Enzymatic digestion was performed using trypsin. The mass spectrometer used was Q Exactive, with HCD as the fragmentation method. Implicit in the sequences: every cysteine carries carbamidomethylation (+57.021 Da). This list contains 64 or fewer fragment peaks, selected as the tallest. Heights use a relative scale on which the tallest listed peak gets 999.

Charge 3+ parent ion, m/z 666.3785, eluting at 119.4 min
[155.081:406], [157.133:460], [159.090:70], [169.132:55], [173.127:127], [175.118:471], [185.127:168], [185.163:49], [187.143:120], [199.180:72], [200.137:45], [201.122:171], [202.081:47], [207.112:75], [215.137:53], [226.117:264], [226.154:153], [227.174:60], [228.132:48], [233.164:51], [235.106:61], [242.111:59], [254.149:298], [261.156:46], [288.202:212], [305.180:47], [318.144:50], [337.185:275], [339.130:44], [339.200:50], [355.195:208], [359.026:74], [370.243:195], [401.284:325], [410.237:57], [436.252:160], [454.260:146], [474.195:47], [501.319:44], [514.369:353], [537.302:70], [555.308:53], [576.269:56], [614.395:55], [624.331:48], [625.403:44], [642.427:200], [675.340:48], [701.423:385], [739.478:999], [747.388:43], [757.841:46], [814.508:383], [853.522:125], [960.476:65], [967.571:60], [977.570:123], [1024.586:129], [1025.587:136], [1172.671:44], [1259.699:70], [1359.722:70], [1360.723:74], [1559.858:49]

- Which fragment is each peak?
  175.118 [y1 +R] | 288.202 [y2 +L] | 401.284 [y3 +I] | 514.369 [y4 +I] | 642.427 [y5 +Q] | 739.478 [y6 +P] | 370.243 [y6++] | 853.522 [y7 +N] | 967.571 [y8 +N] | 1024.586 [y9 +G] | 1359.722 [y12 +TSF] | 1559.858 [y14 +TV] | 185.127 [b2 +AI] | 339.200 [b4 +PG] | 625.403 [y5-NH3] | 157.133 [a2] | 155.081 [PG internal] | 173.127 [VT-CO internal] | 199.180 [II-CO internal] | 201.122 [VT internal] | 207.112 [SF-CO internal] | 226.117 [PQ internal] | 227.174 [II internal] | 235.106 [SF internal] | 254.149 [PGV internal] | 355.195 [PGVT internal] | 454.260 [PGVTV internal] | 555.308 [PGVTVT internal] | 1025.587 [y9 isotope] | 1360.723 [y12 isotope]

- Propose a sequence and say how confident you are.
  AIPGVTVTSFGNNPQIILR (0.99)

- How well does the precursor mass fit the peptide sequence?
  Expected m/z 666.3775; deviation +1.6 ppm.

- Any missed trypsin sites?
  No missed cleavages.

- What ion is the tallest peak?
  The peak at m/z 739.478 belongs to y6, i.e. the last 6 residues (PQIILR), charge 1+.